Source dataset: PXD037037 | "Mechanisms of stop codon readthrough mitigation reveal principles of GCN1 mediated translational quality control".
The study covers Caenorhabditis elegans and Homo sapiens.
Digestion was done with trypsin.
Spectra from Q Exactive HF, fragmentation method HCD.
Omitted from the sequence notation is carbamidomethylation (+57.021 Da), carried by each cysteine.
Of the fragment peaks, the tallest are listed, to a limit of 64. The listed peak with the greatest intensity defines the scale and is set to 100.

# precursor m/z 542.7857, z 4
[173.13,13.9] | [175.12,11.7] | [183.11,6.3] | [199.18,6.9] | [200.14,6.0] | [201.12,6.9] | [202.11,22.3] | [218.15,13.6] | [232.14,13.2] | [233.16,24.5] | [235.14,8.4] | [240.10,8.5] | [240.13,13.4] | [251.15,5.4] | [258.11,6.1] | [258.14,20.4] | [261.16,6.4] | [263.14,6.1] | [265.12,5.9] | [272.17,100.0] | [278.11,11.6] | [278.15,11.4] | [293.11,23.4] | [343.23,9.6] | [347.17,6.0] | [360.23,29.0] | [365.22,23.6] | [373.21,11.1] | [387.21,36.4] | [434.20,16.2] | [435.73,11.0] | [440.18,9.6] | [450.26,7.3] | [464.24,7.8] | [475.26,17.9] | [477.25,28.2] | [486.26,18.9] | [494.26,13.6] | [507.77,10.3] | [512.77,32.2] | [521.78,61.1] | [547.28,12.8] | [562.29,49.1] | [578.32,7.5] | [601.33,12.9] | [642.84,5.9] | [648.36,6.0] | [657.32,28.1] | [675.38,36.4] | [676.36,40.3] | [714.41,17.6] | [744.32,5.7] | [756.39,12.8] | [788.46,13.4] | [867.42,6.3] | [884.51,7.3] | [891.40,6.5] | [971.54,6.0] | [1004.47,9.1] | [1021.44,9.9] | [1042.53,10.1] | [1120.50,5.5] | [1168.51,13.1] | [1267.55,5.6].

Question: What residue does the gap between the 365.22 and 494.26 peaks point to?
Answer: Peak-to-peak difference 129.04; matches glutamate (E), residue mass 129.04.

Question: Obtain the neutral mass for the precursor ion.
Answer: Evaluating 4 × (m/z − 1.00728) gives 2167.114 Da.

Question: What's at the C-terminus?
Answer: Lysine (K)

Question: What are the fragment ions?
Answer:
521.78 b10++
676.36 b6+
387.21 b7++
512.77 b10-H2O++
477.25 b9-H2O++
657.32 y5+
365.22 y3+
486.26 b9++
218.15 y2+
494.26 y4+
756.39 y6+
435.73 b8++
440.18 int(YEF)
578.32 b11++
450.26 b4+
201.12 y2-NH3+
183.11 y3++
867.42 y7-NH3+
200.14 y2-H2O+
648.36 a6+
642.84 b12++

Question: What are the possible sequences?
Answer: GHRVPEPPTAIEQVYEFAK
Probability correct: 0.99

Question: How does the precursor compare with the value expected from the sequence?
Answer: Theory gives m/z 542.7838; the error is then +3.5 ppm.